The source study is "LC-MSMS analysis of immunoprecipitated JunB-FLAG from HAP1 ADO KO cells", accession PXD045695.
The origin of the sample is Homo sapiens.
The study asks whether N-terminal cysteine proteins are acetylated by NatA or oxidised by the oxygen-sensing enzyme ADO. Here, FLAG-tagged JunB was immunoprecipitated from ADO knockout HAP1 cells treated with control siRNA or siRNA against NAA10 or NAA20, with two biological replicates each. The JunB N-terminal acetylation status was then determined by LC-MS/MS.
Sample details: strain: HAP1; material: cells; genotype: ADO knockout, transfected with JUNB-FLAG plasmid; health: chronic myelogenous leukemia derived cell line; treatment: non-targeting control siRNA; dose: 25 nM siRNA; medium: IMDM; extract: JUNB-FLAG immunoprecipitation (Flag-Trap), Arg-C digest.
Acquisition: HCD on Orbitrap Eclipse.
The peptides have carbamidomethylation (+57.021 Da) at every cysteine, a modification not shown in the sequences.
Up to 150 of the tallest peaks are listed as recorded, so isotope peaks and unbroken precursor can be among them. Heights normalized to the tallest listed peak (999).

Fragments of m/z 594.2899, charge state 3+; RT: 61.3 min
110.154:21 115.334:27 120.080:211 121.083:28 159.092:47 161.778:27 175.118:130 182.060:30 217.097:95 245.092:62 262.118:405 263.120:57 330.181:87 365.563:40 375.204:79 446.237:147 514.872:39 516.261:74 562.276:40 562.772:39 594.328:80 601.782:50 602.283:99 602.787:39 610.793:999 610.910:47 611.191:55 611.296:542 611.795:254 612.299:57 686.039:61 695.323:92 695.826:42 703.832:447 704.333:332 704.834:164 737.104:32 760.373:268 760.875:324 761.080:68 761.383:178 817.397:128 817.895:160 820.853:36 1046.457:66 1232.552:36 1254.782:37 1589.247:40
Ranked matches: {"FNIWPGYRWDGVDR": "confident, 99%"}
Formula: C84H113N23O21 | Monoisotopic mass: 1779.8481 Da | Precursor mass error: -0.1 ppm | Intensity explained: 84% | Backbone bonds with an ion: 7 of 13 | Organism: Homo sapiens | Precursor neutral mass: 1779.848 Da | Residues whose order the peaks leave open: W4-P5, G6-W9, G11-D13
Labelled peaks: 120.080 is imm F | 121.083 is imm F 13C | 159.092 is imm W | 175.118 is y1 | 245.092 is b2-NH3 | 262.118 is b2 | 263.120 is b2 13C | 375.204 is b3 | 446.237 is y4 | 562.276 is y9++ | 601.782 is y10-H2O++ | 602.283 is b9-NH3++ | 602.787 is b9-NH3++ 13C | 610.793 is b9++ | 611.296 is b9++ 13C | 611.795 is b9++ 13C2 | 612.299 is b9++ 13C3 | 695.323 is y11-NH3++ | 695.826 is y11-NH3++ 13C | 703.832 is y11++ | 704.333 is y11++ 13C | 704.834 is y11++ 13C2 | 760.373 is y12++ | 760.875 is y12++ 13C | 761.383 is y12++ 13C2 | 817.397 is y13++ | 817.895 is y13++ 13C